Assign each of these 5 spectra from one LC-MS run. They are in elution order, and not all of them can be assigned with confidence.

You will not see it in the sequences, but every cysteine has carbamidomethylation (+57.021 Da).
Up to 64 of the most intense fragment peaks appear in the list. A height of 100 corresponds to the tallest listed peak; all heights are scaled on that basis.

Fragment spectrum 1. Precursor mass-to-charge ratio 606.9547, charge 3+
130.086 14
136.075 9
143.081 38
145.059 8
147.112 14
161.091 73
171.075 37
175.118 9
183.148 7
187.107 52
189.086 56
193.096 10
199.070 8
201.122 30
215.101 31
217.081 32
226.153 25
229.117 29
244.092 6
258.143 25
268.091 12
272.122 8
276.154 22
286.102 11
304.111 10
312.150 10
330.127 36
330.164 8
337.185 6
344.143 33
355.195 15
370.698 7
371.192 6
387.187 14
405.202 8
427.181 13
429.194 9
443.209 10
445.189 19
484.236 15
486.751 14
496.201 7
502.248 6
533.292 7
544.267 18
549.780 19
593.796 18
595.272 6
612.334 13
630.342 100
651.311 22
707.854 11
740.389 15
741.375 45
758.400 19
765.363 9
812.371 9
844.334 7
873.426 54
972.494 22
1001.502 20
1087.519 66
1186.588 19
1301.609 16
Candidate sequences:
1) TSTDLDVDVDQPKEEK (99%)
Modified residues: none; Calculated monoisotopic mass: 1817.8531 Da; Bonds covered: 13 of 15; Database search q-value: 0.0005; Precursor neutral mass: 1817.842 Da
Marked peaks:
* 130.086 = y1-NH3
* 147.112 = y1
* 161.091 = a2
* 171.075 = b2-H2O
* 187.107 = internal DV-CO
* 189.086 = b2
* 199.070 = internal TD-H2O
* 201.122 = internal DL-CO
* 215.101 = internal DV
* 217.081 = internal TD
* 226.153 = internal PK
* 229.117 = internal DL
* 244.092 = internal DQ
* 258.143 = y2-H2O
* 272.122 = b3-H2O
* 276.154 = y2
* 286.102 = internal STD-H2O
* 304.111 = internal STD
* 330.127 = internal DVD
* 330.164 = internal TDL
* 337.185 = internal PKE-H2O
* 344.143 = internal DLD
* 355.195 = internal PKE
* 370.698 = y6-H2O++
* 371.192 = y6-NH3++
* 387.187 = y3-H2O
* 429.194 = internal DVDV
* 443.209 = internal DLDV
* 445.189 = internal TDLD
* 484.236 = internal PKEE
* 486.751 = y8++
* 533.292 = y4
* 544.267 = y9++
* 593.796 = y10++
* 612.334 = y5-H2O
* 630.342 = y5
* 651.311 = y11++
* 707.854 = y12++
* 740.389 = y6-H2O
* 741.375 = y6-NH3
* 758.400 = y6
* 765.363 = y13++
* 873.426 = y7
* 972.494 = y8
* 1087.519 = y9
* 1186.588 = y10
* 1301.609 = y11

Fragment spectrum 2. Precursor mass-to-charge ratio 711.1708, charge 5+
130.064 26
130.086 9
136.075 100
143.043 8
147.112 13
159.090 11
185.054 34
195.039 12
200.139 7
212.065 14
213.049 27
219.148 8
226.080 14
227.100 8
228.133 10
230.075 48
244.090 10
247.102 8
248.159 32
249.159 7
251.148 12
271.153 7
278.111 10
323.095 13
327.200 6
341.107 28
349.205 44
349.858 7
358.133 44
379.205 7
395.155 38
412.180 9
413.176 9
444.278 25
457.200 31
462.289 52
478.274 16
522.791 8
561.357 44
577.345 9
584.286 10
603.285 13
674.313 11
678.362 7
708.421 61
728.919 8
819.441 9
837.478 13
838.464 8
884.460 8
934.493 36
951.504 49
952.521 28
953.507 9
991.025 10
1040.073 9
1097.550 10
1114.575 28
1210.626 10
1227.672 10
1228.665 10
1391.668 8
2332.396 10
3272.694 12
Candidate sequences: no confident match
Precursor neutral mass: 3550.818 Da

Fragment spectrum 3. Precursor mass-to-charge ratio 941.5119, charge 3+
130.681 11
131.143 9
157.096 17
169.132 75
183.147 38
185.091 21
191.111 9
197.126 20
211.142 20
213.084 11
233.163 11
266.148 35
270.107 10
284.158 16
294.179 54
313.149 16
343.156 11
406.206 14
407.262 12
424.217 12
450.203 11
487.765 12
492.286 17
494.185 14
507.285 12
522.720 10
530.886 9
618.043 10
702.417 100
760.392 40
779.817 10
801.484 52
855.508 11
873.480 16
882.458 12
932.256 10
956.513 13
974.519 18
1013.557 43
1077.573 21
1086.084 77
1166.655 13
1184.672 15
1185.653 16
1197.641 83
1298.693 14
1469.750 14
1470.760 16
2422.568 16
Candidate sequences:
1) ASSPVPLPPVTHLDLTPSPDVPLTIMK (90%)
Modified residues: none; Calculated monoisotopic mass: 2821.5300 Da; Bonds covered: 8 of 26; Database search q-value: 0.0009; Precursor neutral mass: 2821.514 Da
Marked peaks:
* 157.096 = internal SP-CO
* 169.132 = internal PV-CO
* 183.147 = internal PL-CO
* 185.091 = internal SP
* 197.126 = internal PV
* 211.142 = internal PL
* 213.084 = internal PD
* 266.148 = internal SPV-H2O
* 284.158 = internal SPV
* 294.179 = y5-H2O++
* 343.156 = b4
* 407.262 = internal PVPL
* 424.217 = b5-H2O
* 492.286 = y4
* 507.285 = y9++
* 702.417 = y6
* 801.484 = y7
* 1013.557 = y9
* 1077.573 = y20-NH3++
* 1086.084 = y20++
* 1197.641 = y11
* 1298.693 = y12

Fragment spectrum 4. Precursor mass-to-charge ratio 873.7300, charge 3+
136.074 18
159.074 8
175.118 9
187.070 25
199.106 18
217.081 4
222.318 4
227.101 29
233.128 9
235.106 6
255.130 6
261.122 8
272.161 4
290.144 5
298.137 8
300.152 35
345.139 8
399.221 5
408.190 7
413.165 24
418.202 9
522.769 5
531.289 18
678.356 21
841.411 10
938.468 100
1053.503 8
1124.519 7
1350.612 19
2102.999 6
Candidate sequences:
1) DALVDFSEQYTPEADPYFIQDR (99%)
Modified residues: none; Calculated monoisotopic mass: 2618.1813 Da; Bonds covered: 13 of 21; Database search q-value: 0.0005; Precursor neutral mass: 2618.168 Da
Marked peaks:
* 136.074 = immonium Y
* 159.074 = a2
* 175.118 = y1
* 187.070 = b2
* 199.106 = internal TP
* 217.081 = internal SE
* 227.101 = internal PE
* 233.128 = internal PY-CO
* 235.106 = internal FS
* 261.122 = internal PY
* 272.161 = a3
* 290.144 = y2
* 298.137 = internal PEA
* 300.152 = b3
* 345.139 = internal SEQ
* 399.221 = b4
* 408.190 = internal PYF
* 413.165 = internal PEAD
* 418.202 = y3
* 531.289 = y4
* 678.356 = y5
* 841.411 = y6
* 938.468 = y7
* 1053.503 = y8
* 1124.519 = y9
* 1350.612 = y11

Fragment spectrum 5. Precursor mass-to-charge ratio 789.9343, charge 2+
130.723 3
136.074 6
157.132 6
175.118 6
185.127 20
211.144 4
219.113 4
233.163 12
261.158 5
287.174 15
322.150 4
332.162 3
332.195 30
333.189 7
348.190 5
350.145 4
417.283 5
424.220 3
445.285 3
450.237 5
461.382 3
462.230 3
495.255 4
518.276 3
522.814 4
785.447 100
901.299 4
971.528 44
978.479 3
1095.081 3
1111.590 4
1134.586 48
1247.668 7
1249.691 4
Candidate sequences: unidentified
Precursor neutral mass: 1577.854 Da

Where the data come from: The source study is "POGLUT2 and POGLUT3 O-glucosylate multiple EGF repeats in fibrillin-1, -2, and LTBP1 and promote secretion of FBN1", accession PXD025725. The origin of the sample is Homo sapiens. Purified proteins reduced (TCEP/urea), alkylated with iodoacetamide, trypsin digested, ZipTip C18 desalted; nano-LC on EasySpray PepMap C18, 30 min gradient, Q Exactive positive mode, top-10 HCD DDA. Experimental condition: strain: HEK293T; material: recombinant protein purified from conditioned medium; genotype: wild type; protein: LTBP1. Digestion enzyme: trypsin. The instrument was Q Exactive, and the fragmentation method was HCD.